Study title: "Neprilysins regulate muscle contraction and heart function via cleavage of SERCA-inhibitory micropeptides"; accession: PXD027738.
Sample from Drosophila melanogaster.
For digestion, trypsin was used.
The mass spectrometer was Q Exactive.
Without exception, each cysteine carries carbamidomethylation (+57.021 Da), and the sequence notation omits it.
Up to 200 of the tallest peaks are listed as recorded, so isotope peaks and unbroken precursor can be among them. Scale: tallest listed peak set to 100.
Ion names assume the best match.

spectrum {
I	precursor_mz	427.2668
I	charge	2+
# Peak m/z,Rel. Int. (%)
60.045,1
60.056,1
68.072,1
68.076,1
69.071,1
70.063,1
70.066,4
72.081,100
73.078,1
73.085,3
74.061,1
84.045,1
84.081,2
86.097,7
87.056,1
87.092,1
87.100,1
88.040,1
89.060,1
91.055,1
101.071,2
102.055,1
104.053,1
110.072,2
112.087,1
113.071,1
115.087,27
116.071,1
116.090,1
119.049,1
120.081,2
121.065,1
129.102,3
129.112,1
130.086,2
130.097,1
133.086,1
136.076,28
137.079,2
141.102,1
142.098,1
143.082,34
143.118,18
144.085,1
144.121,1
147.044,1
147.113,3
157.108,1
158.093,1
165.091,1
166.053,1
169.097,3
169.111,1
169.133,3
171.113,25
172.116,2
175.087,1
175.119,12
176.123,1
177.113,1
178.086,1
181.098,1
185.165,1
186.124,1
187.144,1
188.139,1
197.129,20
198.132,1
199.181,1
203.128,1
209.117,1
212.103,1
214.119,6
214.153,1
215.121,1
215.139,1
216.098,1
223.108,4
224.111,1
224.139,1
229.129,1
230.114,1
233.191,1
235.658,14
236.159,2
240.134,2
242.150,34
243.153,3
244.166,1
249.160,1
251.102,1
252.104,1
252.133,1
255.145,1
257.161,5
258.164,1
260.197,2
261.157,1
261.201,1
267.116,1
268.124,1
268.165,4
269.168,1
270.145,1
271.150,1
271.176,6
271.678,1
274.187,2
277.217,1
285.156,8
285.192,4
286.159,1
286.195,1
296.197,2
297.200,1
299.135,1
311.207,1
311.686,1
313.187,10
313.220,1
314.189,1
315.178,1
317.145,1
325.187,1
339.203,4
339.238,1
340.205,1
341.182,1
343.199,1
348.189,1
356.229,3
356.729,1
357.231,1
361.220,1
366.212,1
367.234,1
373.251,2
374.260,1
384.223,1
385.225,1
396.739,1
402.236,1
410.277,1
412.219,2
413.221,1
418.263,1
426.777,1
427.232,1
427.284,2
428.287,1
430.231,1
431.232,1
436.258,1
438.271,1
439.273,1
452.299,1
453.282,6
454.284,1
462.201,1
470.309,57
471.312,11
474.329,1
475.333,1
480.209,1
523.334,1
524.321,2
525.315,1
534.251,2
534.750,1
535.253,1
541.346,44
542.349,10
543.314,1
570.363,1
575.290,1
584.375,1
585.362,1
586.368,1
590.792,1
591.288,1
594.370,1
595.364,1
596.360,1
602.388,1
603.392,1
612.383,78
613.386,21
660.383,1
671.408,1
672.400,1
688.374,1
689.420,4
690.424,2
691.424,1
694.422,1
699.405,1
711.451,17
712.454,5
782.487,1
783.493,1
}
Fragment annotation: y1+ +R at 175.119, y2+ +V at 274.187, y4+ +PV at 470.309, y4++ at 235.658, y5+ +A at 541.346, y5++ at 271.176, y6+ +A at 612.383, y7+ +V at 711.451, y7++ at 356.229, y8+ +A at 782.487, b2+ +AA at 143.082, b3+ +V at 242.150, b4+ +A at 313.187, b5+ +A at 384.223, y1-H2O+ at 157.108, y1-NH3+ at 158.093, y2-NH3+ at 257.161, y4-H2O+ at 452.299, y4-NH3+ at 453.282, y5-NH3+ at 524.321, y7-NH3+ at 694.422, b3-H2O+ at 224.139, b5-H2O+ at 366.212, a2+ at 115.087, a3+ at 214.153, a4+ at 285.192, precursor-H2O++ at 418.263, internal AP-CO at 141.102, internal AV-CO at 143.118, internal AP at 169.097, internal PV-CO at 169.133, internal AV at 171.113, internal PV at 197.129, internal AAP at 240.134, internal APV at 268.165, internal PVV at 296.197, internal VAAP at 339.203, internal APVV at 367.234, imm. P at 70.066, imm. V at 72.081, imm. R-NH3 at 112.087, imm. R at 129.112, imm. V isotope at 73.085, a2+ isotope at 116.090, b2+ isotope at 144.085, internal AV-CO isotope at 144.121, internal AV isotope at 172.116, y1+ isotope at 176.123, internal PV isotope at 198.132, y4++ isotope at 236.159, b3+ isotope at 243.153, y2-NH3+ isotope at 258.164, internal APV isotope at 269.168, y5++ isotope at 271.678, a4+ isotope at 286.195, internal PVV isotope at 297.200, b4+ isotope at 314.189, internal VAAP isotope at 340.205, y7++ isotope at 356.729, b5+ isotope at 385.225, y4-NH3+ isotope at 454.284, y4+ isotope at 471.312, y5+ isotope at 542.349, y6+ isotope at 613.386, y7+ isotope at 712.454, y8+ isotope at 783.493
Candidate sequences: {"AAVAAPVVR": "99%"}
Molecular formula: C38H68N12O10
Theoretical neutral mass: 852.5181 Da
Explained intensity: 81%
Protein: RE04513p (Ccp84Ag, Q8MRD2)
Location: 139-147
Protein's organism: Drosophila melanogaster